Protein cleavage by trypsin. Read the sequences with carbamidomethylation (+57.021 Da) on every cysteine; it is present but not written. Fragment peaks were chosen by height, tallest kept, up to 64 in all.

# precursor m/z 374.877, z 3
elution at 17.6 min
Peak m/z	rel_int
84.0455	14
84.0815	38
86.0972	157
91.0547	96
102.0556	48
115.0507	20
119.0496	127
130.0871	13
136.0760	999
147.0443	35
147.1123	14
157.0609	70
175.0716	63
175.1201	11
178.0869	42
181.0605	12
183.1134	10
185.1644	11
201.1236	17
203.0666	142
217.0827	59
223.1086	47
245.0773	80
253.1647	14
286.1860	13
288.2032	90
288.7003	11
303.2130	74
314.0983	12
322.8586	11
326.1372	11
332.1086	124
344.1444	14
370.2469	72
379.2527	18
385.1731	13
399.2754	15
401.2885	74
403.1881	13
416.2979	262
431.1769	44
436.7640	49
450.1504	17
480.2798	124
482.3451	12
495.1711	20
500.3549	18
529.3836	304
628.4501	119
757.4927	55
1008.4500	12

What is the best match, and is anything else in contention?
YSDEVIIRK, confident, 99%

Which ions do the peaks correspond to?
Imm-E-H2O = 84.05 | Imm-K-NH3 = 84.08 | Imm-L/I = 86.10 | Imm-E = 102.06 | y1-NH3 = 130.09 | Imm-Y = 136.08 | y1 = 147.11 | internal SD-CO = 175.07 | internal SD = 203.07 | internal DE-CO = 217.08 | a2 = 223.11 | internal DE = 245.08 | y2-NH3 = 286.19 | y2 = 303.21 | internal SDE-H2O = 314.10 | internal DEV-H2O = 326.14 | internal SDE = 332.11 | internal DEV = 344.14 | y6-H2O++ = 370.25 | y6++ = 379.25 | y3-NH3 = 399.28 | y3 = 416.30 | internal SDEV = 431.18 | y7++ = 436.76 | y8++ = 480.28 | internal VIIR = 482.35 | b4 = 495.17 | y4 = 529.38 | y5 = 628.45 | y6 = 757.49

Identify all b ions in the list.
b4.